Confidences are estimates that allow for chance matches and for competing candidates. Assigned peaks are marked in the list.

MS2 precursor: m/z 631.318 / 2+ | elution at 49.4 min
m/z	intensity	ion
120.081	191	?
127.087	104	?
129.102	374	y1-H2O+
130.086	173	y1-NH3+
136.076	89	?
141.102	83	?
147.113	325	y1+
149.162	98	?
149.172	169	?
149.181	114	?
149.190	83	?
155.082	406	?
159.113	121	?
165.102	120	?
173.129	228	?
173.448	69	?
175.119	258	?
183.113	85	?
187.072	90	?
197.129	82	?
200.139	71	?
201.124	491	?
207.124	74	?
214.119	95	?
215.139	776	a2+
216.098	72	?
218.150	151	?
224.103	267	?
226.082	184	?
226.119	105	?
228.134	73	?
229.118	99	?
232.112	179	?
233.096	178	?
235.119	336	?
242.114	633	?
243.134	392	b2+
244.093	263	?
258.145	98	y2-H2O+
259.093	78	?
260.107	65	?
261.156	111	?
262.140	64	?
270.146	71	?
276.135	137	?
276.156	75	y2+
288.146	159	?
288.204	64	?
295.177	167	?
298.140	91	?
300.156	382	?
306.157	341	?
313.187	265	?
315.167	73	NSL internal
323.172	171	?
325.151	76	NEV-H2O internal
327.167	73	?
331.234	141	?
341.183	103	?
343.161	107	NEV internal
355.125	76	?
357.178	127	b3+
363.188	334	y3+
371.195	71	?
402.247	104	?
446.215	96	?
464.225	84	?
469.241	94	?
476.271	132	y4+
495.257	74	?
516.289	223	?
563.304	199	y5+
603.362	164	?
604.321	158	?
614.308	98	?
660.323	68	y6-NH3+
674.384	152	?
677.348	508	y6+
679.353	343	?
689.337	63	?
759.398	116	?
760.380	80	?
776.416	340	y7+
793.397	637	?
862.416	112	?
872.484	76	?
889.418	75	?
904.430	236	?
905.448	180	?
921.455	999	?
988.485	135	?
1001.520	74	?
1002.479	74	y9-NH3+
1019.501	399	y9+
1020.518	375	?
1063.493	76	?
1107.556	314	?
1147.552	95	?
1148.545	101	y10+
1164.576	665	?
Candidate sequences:
#1 LENEVNSLSEK | 0.99
PTMs: none
Chemical formula: C52H88N14O22
Calculated mass: 1260.6198 Da
Cleavages seen: 10 of 10
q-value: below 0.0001
Protein match: Uncharacterized protein (HMPREF0397_0243, D5RAK8)
Residues the ladder does not order: none
Apparently also in the isolation window: PGSVQNYNNLR, 2+, precursor 631.32. Ions: 155.08 (b2+) | 175.12 (y1+) | 242.11 (b3+) | 288.20 (y2+) | 341.18 (b4+) | 402.25 (y3+) | 469.24 (b5+) | 516.29 (y4+) | 679.35 (y5+) | 793.40 (y6+) | 921.46 (y7+) | 1020.52 (y8+) | 1107.56 (y9+) | 1164.58 (y10+)

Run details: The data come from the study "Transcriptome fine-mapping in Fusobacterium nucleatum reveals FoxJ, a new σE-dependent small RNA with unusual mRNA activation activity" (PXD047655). Sample species: Fusobacterium nucleatum subsp. nucleatum ATCC 23726. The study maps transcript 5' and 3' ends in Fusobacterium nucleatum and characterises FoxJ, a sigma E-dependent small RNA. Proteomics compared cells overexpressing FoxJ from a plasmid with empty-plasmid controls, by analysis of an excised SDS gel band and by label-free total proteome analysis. The digest was prepared with trypsin. Recorded with HCD fragmentation (instrument: Orbitrap Fusion).